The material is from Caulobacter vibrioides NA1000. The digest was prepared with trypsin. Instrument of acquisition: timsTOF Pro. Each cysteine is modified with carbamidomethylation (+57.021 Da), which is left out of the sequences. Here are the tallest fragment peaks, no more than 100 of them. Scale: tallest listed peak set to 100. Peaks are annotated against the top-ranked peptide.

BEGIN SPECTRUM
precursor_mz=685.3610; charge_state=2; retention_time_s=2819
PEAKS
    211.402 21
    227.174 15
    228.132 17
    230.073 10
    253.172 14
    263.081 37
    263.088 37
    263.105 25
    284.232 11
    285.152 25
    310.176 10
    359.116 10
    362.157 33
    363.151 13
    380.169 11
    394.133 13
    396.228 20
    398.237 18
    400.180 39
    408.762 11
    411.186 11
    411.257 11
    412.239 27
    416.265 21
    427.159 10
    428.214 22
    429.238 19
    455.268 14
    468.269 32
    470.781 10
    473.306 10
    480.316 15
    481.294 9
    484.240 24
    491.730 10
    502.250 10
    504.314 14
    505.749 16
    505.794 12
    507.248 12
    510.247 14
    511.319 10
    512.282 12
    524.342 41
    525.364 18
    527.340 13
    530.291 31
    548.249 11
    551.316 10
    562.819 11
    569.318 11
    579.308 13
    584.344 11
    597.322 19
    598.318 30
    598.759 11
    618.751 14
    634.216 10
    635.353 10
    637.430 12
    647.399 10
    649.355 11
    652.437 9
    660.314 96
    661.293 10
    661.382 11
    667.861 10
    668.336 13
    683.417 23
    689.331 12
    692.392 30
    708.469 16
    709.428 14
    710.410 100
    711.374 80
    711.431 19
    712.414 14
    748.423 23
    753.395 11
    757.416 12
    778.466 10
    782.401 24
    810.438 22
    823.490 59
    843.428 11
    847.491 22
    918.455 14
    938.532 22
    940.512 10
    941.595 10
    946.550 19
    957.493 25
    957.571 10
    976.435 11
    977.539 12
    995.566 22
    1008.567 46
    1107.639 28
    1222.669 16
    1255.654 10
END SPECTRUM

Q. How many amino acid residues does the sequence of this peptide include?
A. Its length is 14 residues.

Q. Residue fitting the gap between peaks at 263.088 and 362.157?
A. A residue mass of 99.068, that of valine (V), matches the observed gap of 99.069.

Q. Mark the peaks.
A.
263.088  y2 +DE
362.157  y3 +V
660.314  y7
957.493  y10 +PSL
227.174  b2 +LI
597.322  b6
710.410  b7 +L
823.490  b8 +L
1008.567  b11 +GGA
1107.639  b12 +V
1222.669  b13 +D
579.308  b6-18
692.392  b7-18
228.132  internal-LGG
411.257  internal-PSLL

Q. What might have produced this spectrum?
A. LIADPSLLGGAVDE
Match confidence: confident
Other contenders: -

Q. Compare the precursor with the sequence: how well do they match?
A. From the calculated m/z, 685.3641, an error of -4.5 ppm follows.

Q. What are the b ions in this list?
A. b2, b6, b7, b8, b11, b12 and b13.

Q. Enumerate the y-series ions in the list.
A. y2, y3, y7 and y10.